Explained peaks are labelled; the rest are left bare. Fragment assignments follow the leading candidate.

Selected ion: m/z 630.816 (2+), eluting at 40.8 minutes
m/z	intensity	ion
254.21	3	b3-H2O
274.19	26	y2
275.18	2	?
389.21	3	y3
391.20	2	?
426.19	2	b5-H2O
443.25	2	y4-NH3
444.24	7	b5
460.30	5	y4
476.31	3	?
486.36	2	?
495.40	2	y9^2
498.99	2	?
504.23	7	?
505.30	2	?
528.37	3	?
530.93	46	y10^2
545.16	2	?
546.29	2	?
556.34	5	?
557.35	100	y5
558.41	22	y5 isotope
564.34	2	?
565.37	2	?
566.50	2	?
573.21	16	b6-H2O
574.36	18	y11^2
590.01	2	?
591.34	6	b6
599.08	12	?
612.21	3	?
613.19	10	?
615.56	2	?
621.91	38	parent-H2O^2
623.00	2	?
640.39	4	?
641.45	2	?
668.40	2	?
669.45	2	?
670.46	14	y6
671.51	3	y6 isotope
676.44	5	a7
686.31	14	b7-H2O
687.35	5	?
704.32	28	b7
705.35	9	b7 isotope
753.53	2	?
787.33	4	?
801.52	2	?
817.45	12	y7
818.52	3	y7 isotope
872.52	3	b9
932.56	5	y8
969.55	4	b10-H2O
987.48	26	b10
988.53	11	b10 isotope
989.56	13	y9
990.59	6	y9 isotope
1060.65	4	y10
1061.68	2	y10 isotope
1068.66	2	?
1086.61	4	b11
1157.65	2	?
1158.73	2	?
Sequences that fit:
1. LSAGDM[+15.9949]IPADVR 99%
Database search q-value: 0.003
Observed mass: 1259.617 Da
Order not fixed by the main ion series: none

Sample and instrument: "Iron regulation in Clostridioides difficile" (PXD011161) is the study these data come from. Taxonomy: Clostridioides difficile 050-P50-2011. Cells lysed by sonication in urea/thiourea/CHAPS buffer, acetone precipitation, SDS-PAGE with lanes cut into 10 slices, in-gel trypsin digestion; nanoLC (self-packed C18, 80 min acetic acid/acetonitrile gradient) on an Orbitrap Elite. Sample details: material: cells (cytoplasmic proteome); genotype: wild type; treatment: high iron; dose: 15 µM iron; time: exponential growth phase; medium: Clostridium difficile minimal medium (CDMM). Proteolysis: trypsin. Note that the data were acquired on LTQ Orbitrap Elite with CID fragmentation. MS2 resolution: low (0.5 m/z tolerance).